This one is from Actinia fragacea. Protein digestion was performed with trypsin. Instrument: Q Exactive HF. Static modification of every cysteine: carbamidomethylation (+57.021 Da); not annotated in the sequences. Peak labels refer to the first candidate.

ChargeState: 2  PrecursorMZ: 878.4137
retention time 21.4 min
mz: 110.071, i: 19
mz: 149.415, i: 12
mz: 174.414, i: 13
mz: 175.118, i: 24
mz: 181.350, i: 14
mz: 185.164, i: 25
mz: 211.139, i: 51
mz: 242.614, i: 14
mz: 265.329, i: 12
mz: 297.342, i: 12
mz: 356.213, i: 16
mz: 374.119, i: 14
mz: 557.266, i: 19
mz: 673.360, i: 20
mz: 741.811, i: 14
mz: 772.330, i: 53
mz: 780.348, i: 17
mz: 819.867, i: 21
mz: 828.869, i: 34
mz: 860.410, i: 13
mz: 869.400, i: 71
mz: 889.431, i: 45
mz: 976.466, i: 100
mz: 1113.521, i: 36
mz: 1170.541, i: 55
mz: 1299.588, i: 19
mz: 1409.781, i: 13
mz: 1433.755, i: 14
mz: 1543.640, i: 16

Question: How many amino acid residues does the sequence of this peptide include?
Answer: 15 amino acid residues.

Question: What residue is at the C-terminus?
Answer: Arginine, R.

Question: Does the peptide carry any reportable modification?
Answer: Negative.

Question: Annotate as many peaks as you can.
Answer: {"y8+": 976.466, "parent-H2O++": 869.400, "y10+": 1170.541, "y13++": 772.330, "y7+": 889.431, "y9+": 1113.521, "y14++": 828.869, "a2+": 185.164, "y1+": 175.118, "y14-H2O++": 819.867, "y5+": 673.360, "y9++": 557.266, "immonium H": 110.071, "y11+": 1299.588, "b7+": 780.348, "y13+": 1543.640, "int. DEE": 374.119}

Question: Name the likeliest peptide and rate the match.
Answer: VLDEEGHSSELQQER, 99%

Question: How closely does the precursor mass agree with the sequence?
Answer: Calculated m/z: 878.4108; error: +3.3 ppm.

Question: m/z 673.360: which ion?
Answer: The identity of the m/z 673.360 peak is y5+: the last 5 residues (LQQER), charge 1+.